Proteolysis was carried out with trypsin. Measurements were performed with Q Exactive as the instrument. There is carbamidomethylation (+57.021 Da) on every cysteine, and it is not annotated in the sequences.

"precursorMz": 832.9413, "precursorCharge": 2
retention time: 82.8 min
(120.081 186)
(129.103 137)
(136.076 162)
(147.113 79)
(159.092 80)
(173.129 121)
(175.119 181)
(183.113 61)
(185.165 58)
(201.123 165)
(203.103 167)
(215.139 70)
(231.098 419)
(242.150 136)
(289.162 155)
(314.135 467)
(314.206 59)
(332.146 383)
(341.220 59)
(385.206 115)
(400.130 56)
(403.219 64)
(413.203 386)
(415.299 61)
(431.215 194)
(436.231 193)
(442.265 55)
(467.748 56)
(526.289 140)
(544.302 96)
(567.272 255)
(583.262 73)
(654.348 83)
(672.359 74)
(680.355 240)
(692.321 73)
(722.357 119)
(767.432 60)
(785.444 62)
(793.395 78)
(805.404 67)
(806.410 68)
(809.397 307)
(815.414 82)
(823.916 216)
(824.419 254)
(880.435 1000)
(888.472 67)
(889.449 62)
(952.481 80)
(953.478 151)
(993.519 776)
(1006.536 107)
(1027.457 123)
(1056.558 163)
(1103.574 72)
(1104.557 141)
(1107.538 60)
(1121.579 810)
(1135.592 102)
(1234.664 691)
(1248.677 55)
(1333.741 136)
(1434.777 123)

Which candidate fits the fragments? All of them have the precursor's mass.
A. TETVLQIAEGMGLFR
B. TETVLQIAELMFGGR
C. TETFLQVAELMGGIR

Answer: B
b and y ions matched in the spectrum: 15 for A, 18 for B and 5 for C.

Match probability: 0.99
Ion assignments: [(880.435, "y8"), (1121.579, "y10"), (993.519, "y9"), (1234.664, "y11"), (314.135, "b3-H2O"), (231.098, "b2"), (413.203, "b4-H2O"), (332.146, "b3"), (809.397, "y7"), (567.272, "y5"), (824.419, "precursor-NH3++"), (680.355, "y6"), (431.215, "b4"), (436.231, "y4"), (120.081, "Imm-F"), (175.119, "y1"), (203.103, "a2"), (201.123, "internal TV"), (289.162, "y3"), (1104.557, "y10-NH3"), (526.289, "b5-H2O"), (242.150, "internal LQ"), (1333.741, "y12"), (1434.777, "y13"), (173.129, "internal TV-CO"), (544.302, "b5"), (654.348, "b6-H2O"), (672.359, "b6"), (1103.574, "y10-H2O"), (403.219, "a4"), (785.444, "b7"), (183.113, "internal TV-H2O"), (767.432, "b7-H2O"), (314.206, "internal TVL"), (341.220, "internal VLQ"), (442.265, "internal TVLQ")]